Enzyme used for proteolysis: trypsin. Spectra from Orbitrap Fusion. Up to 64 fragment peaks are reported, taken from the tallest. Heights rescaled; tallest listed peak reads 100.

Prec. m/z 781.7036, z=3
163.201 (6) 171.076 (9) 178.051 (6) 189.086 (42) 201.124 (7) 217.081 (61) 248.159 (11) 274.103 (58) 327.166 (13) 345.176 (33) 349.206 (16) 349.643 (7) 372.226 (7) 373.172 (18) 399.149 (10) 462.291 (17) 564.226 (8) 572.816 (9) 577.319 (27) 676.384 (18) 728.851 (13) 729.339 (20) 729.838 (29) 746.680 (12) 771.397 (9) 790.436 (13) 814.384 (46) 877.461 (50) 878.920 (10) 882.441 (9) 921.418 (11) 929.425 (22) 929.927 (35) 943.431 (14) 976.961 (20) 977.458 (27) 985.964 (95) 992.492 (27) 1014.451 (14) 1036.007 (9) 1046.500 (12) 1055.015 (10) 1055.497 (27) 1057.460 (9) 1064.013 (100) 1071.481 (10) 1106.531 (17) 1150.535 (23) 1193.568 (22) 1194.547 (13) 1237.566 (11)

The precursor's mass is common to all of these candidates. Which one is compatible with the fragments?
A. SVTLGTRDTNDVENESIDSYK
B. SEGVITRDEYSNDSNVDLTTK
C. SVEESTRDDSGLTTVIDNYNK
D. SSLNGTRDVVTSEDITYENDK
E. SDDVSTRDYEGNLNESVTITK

Answer: B, SEGVITRDEYSNDSNVDLTTK. b and y ion matches: 1 for A, 18 for B, 0 for C, 1 for D and 2 for E.

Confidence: 99%
Fragment assignments:
ion	m/z
y2	248.159
y3	349.206
y4	462.291
y5	577.319
y6	676.384
y7	790.436
y8	877.461
y9	992.492
y10	1106.531
y11	1193.568
y16++	929.425
y17++	985.964
y19++	1064.013
b2	217.081
b3	274.103
b4	373.172
b10	1150.535
b11	1237.566
y17-H2O++	976.961
y17-NH3++	977.458
y19-H2O++	1055.015
y19-NH3++	1055.497
a2	189.086
a4	345.176
y16++ 13C	929.927